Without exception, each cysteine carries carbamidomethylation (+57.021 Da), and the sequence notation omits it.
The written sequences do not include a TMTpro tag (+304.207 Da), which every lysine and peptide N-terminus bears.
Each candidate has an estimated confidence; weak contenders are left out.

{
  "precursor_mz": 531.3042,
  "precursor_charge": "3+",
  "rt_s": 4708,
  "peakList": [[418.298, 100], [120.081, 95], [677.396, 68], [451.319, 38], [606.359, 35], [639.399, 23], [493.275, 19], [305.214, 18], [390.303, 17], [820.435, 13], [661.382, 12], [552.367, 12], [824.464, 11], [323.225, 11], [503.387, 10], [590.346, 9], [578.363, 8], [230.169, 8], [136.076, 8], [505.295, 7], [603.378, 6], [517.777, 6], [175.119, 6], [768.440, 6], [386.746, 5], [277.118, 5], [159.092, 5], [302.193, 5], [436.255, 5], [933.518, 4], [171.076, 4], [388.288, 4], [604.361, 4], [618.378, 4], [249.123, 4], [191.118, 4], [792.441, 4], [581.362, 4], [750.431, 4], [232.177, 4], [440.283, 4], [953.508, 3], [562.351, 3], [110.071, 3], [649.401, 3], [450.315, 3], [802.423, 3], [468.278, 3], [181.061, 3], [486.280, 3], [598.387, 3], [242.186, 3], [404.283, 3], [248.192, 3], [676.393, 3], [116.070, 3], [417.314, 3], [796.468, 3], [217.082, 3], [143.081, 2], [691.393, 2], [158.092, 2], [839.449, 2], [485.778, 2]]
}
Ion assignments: y1 +K = 451.319, y2 +T = 552.367, y3 +S = 639.399, y4 +E = 768.440, b1 +M = 436.255, b2 +G = 493.275, b3 +L = 606.359, b4 +A = 677.396, b5 +F = 824.464, b6 +E = 953.508, y4-H2O = 750.431, a3 = 578.363, a4 = 649.401, a5 = 796.468, internal-ES = 217.082, internal-FE-CO = 249.123, internal-FE = 277.118, imm F = 120.081, intact tag = 305.214
Likeliest peptide: MGLAFESTK (prob. 99%)
PTMs: only the fixed ones
Chemical formula: C59[13C]14H120N12[15N]4O20S
Monoisotopic mass: 1590.8937 Da
Bonds covered: 8 of 8
Observed mass: 1590.891 Da
Stretches of unproven order: none

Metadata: The analysed material came from Homo sapiens. Protease used: trypsin. Fragment spectra were generated by HCD and measured on Orbitrap Exploris 480.